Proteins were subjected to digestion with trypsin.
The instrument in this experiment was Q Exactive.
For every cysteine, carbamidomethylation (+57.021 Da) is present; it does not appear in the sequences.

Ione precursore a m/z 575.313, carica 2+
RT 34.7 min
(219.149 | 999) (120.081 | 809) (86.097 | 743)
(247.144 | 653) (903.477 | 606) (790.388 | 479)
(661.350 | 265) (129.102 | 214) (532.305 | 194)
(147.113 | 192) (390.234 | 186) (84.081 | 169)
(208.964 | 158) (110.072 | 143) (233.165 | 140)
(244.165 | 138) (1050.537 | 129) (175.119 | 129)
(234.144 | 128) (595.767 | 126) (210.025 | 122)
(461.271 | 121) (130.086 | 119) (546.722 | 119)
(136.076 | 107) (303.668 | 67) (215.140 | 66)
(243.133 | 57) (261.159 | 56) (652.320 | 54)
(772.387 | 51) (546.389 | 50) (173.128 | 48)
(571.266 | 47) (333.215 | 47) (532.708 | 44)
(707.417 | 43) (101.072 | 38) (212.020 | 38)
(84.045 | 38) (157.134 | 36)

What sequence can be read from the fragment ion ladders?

The uncharged mass of the precursor at m/z 575.313 (2+) is 1148.611 Da.

y-ion series, C-terminus onward, starting at 19.018 (water plus a proton):
y1 147.113: +128.095 = K
y2 234.144: +87.031 = S
y3 333.215: +99.071 = V
y4 390.234: +57.019 = G
y5 461.271: +71.037 = A
y6 532.305: +71.034 = A
y7 661.350: +129.045 = E
y8 790.388: +129.038 = E
y9 903.477: +113.089 = L/I
y10 1050.537: +147.060 = F
Delta (MH+ - last y): 99.08 = V

Peptide: VFLEEAAGVSK | calculated mass: 1148.608 Da. These steps cannot tell L from I.

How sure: high, 99%
Ions assigned:
ion	m/z
imm E-H2O	84.045
imm K-NH3	84.081
imm L/I	86.097
imm F	120.081
y1-H2O	129.102
y1-NH3	130.086
y1	147.113
internal LE-CO	215.140
a2	219.149
internal FL-CO	233.165
y2	234.144
internal LE	243.133
b2	247.144
internal FL	261.159
y3	333.215
y4	390.234
y5	461.271
y6	532.305
y7	661.350
y8-H2O	772.387
y8	790.388
y9	903.477
y10	1050.537